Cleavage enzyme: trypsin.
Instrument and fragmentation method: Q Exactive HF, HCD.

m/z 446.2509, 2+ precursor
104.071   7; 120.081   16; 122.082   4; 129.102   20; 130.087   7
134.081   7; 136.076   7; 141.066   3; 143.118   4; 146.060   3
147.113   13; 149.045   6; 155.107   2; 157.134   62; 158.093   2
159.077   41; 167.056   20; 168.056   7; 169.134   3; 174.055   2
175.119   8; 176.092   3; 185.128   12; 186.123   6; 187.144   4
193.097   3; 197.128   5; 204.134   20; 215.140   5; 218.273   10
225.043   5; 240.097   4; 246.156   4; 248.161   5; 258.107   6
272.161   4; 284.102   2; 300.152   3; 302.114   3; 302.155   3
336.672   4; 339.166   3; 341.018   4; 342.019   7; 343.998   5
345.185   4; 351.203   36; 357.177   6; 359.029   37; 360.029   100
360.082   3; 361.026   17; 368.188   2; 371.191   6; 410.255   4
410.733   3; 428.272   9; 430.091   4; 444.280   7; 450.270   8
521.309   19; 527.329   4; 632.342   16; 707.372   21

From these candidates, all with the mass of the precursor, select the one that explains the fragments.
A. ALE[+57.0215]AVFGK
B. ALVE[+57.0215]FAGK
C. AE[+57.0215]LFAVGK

Option A: ALE[+57.0215]AVFGK. The matched b and y ions number 9 for A, 5 for B and 6 for C.

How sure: 0.85
Peaks accounted for: y1+ +K 147.113, y2+ +G 204.134, y3+ +F 351.203, y4+ +V 450.270, y5+ +A 521.309, y6+ +E[+57.0215] 707.372, y7++ +L 410.733, b2+ +AL 185.128, b3+ +E[+57.0215] 371.191, y1-H2O+ 129.102, y1-NH3+ 130.087, y2-H2O+ 186.123, y6-H2O++ 345.185, a2+ 157.134, internal E[+57.0215]AV-H2O 339.166, internal E[+57.0215]AV 357.177, immonium F 120.081